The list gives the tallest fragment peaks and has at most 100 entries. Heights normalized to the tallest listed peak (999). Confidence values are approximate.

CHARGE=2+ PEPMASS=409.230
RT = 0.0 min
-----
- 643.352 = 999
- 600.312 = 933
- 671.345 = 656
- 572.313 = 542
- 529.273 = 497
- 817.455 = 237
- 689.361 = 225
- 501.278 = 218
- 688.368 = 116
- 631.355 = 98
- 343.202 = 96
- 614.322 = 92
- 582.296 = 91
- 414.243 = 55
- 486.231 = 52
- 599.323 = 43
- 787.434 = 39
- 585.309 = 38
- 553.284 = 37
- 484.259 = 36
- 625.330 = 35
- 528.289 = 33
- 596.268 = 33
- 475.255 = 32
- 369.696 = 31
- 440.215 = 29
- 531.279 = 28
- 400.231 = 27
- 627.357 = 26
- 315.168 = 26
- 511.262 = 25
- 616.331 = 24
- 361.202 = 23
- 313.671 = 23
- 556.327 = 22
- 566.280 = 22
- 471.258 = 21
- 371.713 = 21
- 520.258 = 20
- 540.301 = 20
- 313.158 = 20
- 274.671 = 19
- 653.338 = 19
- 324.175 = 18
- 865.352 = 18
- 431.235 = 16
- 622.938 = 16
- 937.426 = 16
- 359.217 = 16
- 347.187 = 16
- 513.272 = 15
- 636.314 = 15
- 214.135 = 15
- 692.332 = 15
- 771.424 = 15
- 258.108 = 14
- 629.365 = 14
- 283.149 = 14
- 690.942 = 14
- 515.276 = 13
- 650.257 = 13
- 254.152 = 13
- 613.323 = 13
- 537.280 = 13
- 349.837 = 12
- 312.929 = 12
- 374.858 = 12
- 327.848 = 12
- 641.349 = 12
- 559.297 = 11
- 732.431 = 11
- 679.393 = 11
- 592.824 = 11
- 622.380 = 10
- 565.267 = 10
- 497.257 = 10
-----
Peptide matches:
1) SVRGEAAK, confident
Calculated monoisotopic mass: 816.4454 Da
Matched intensity: 73%
Bond coverage: 6 of 7
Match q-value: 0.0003
From protein: DnaJ homolog subfamily B member 2 (Dnajb2, Q9QYI5)
Location: 302-309
Neutral mass: 816.445 Da
Fragment matches: 643.352 -> a7 | 600.312 -> b6 | 671.345 -> b7 | 572.313 -> a6 | 529.273 -> b5 | 817.455 -> parent | 501.278 -> a5 | 631.355 -> y6 | 614.322 -> y6-NH3 | 582.296 -> b6-H2O | 475.255 -> y5 | 400.231 -> b4 | 511.262 -> b5-H2O | 653.338 -> b7-H2O | 258.108 -> int GEA

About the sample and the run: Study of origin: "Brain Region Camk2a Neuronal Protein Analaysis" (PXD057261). The biological material was derived from Mus musculus. Conditions of this sample: extract: BONCAT-labelled protein enrichment (DBCO beads). Cleaved with trypsin. The measurements were made on timsTOF Pro.